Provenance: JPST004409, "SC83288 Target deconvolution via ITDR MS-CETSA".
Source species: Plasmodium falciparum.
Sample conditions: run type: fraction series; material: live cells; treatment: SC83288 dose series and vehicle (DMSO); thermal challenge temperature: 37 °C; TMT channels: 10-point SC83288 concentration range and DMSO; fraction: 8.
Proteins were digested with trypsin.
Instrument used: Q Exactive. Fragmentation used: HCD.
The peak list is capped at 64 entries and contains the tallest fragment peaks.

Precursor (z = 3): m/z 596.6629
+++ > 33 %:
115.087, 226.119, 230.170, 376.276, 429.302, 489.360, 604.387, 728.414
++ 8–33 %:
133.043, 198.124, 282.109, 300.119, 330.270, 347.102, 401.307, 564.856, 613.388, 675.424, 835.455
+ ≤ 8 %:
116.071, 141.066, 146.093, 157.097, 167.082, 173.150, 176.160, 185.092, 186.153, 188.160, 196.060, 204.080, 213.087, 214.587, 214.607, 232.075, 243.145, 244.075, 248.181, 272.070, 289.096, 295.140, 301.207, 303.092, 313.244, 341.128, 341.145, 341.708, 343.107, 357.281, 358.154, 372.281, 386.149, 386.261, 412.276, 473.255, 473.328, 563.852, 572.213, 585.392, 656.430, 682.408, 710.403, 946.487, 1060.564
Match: K(tmt)APSDPQC(cam)ADIK(tmt)
Confidence in the match: very likely
Other contenders: (tmt)-KAPSDPQC(cam)ADIK(tmt) (long shot)
The peaks do not settle the modification site.
PTMs: a TMT 6/10/11-plex tag on K1, carbamidomethylation on C8 and a TMT 6/10/11-plex tag on K12; Calculated mass: 1786.9653 Da; Precursor error: +0.9 ppm; Matched intensity: 83%; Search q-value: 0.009; From protein: Merozoite surface protein 9 (MSP9, Q8I5D2); Protein positions: 62-73; Observed mass: 1786.967 Da
Interpreted peaks for the first candidate: 376.276 -> y1 +K(tmt); 489.360 -> y2 +I; 604.387 -> y3 +D; 675.424 -> y4 +A; 835.455 -> y5 +C(cam); 1060.564 -> y7 +PQ; 429.302 -> b2 +K(tmt)A; 613.388 -> b4 +PS; 728.414 -> b5 +D; 946.487 -> y6-NH3; 473.255 -> y6-H2O++; 412.276 -> b2-NH3; 710.403 -> b5-H2O; 330.270 -> a1; 401.307 -> a2; 585.392 -> a4; 157.097 -> PS-CO internal; 167.082 -> PS-H2O internal; 185.092 -> PS internal; 198.124 -> PQ-CO internal; 204.080 -> C(cam)A-CO internal; 213.087 -> DP internal; 226.119 -> PQ internal; 232.075 -> C(cam)A internal; 282.109 -> PSD-H2O internal; 289.096 -> QC(cam) internal; 300.119 -> PSD internal; 341.145 -> DPQ internal; 347.102 -> C(cam)AD internal; 386.149 -> PQC(cam) internal; 572.213 -> PQC(cam)AD internal; 133.043 -> imm(C(cam)); 230.170 -> intact tag